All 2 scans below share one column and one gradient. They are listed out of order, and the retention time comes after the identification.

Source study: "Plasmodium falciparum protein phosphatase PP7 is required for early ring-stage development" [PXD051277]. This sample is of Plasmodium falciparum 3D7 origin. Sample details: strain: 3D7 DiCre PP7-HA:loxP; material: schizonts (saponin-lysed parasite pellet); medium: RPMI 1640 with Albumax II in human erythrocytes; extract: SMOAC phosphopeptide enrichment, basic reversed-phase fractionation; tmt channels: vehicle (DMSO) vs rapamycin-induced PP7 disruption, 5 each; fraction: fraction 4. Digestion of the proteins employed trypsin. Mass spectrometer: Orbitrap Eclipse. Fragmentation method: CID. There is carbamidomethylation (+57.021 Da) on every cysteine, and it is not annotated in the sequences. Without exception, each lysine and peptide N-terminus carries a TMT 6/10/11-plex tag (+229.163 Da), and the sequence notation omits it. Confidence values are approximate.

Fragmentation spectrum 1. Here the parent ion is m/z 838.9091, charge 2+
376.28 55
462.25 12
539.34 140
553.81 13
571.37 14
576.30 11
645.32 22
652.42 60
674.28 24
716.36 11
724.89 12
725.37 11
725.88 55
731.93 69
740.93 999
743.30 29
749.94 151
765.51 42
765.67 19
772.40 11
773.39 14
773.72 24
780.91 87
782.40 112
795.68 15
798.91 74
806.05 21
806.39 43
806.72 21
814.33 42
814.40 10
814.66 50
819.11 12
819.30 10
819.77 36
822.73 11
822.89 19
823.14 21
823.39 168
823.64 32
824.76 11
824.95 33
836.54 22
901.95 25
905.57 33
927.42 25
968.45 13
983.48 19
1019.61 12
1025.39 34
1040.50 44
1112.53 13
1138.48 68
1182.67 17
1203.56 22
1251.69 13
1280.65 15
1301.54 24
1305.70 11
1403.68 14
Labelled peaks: y2+ = 539.34, b7+ = 1138.48, y3+ = 652.42, y1+ = 376.28, b7-H3PO4+ = 1040.50, b5-H3PO4+ = 814.33, y4+ = 765.51, b6+ = 1025.39, y6-H3PO4+ = 905.57, b4-H3PO4+ = 743.30, b6-H3PO4+ = 927.42, b8+ = 1301.54, b3+ = 674.28, b8-H3PO4+ = 1203.56, y5+ = 836.54, y8-H3PO4+ = 1182.67, y8+ = 1280.65, b2-H3PO4+ = 462.25, y7-H3PO4+ = 1019.61, b3-H3PO4+ = 576.30
Candidate: S[+79.9663]YNS[+79.9663]ALIYK (near certain, 99%)
Recorded at 110.5 min

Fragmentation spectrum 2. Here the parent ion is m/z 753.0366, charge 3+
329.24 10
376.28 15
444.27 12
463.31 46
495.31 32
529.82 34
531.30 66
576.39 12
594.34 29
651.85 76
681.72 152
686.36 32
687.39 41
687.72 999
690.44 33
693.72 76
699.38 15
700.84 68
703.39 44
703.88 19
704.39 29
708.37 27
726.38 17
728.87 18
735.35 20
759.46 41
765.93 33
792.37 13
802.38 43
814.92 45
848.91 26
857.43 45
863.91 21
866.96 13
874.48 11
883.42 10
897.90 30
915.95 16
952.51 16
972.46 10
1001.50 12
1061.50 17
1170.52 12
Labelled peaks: b8-H3PO4++ = 651.85, b8++ = 700.84, b3+ = 531.30, y2+ = 463.31, y10-H3PO4++ = 814.92, y5+ = 857.43, y5-H3PO4+ = 759.46, b6-H3PO4++ = 529.82, y4+ = 690.44, b5++ = 495.31, b11++ = 897.90, b7-H3PO4++ = 594.34, b11-H3PO4++ = 848.91, y10++ = 863.91, b9-H3PO4++ = 735.35, y12-H3PO4++ = 915.95, y1+ = 376.28, b10-H3PO4++ = 792.37, y3+ = 576.39, y8-H3PO4+ = 1170.52, y6-H3PO4+ = 874.48, b1+ = 329.24, y6+ = 972.46
Candidate: VSDTKS[+79.9663]EDS[+79.9663]NISK (near certain, 98%)
Recorded at 57.0 min